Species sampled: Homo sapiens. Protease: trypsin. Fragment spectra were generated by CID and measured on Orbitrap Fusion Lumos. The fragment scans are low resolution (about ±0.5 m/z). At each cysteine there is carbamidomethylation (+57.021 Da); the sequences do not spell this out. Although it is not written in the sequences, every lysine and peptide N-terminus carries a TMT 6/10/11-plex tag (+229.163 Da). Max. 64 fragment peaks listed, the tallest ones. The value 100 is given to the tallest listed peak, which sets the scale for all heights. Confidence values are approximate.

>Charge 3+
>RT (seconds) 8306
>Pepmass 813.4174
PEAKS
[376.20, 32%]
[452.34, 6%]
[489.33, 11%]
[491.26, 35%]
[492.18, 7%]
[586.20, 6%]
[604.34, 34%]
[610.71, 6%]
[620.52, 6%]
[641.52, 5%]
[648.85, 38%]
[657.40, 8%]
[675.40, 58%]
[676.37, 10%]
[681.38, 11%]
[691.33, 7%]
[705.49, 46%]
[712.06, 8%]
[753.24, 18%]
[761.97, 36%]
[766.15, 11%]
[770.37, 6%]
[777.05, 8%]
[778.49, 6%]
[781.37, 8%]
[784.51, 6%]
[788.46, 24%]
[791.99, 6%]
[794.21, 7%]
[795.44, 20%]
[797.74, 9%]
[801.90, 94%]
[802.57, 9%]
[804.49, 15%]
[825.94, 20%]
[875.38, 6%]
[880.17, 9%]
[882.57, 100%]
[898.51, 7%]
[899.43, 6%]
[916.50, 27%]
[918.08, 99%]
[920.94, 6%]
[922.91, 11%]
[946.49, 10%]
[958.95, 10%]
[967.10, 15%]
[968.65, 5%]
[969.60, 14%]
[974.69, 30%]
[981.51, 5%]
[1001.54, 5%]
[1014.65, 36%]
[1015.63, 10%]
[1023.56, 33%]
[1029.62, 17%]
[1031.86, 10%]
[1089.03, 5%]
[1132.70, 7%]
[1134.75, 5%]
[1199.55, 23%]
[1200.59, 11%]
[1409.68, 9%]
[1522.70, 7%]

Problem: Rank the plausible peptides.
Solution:
1) QFTFSEDDPILQIAIDNSR (0.99)

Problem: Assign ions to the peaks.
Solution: 376.20 y3, 491.26 y4, 492.18 y4 iso1, 604.34 y5, 620.52 y11²⁺, 648.85 b9²⁺, 657.40 y6-H2O, 675.40 y6, 676.37 y6 iso1, 705.49 b10²⁺, 761.97 b11²⁺, 770.37 y7-H2O, 788.46 y7, 825.94 b12²⁺, 882.57 b13²⁺, 898.51 y8-H2O, 916.50 y8, 918.08 b14²⁺, 958.95 y17-NH3²⁺ or y17-H2O²⁺, 969.60 b6, 974.69 b15²⁺, 1029.62 y9, 1089.03 b17²⁺, 1132.70 b18²⁺, 1199.55 b8, 1200.59 b8 iso1, 1409.68 b10, 1522.70 b11